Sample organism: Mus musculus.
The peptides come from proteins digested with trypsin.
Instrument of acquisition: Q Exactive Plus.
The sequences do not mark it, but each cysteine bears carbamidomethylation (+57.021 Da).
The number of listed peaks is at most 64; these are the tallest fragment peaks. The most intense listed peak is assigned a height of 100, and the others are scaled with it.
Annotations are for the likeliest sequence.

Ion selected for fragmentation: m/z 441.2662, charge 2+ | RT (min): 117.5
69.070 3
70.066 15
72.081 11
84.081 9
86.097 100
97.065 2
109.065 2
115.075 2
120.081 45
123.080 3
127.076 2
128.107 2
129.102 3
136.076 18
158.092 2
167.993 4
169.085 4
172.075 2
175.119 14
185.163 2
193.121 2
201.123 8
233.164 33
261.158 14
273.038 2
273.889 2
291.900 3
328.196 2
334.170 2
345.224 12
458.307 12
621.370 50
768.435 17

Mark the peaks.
[(86.097, "Imm-L/I"), (621.370, "y(5)"), (120.081, "Imm-F"), (233.164, "a(2)"), (136.076, "Imm-Y"), (768.435, "y(6)"), (175.119, "y(1)"), (261.158, "b(2)"), (345.224, "y(3)"), (458.307, "y(4)"), (158.092, "y(1)-NH3"), (328.196, "y(3)-NH3")]

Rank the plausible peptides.
IFYIGLR
Match probability: 0.98
Next best: none in contention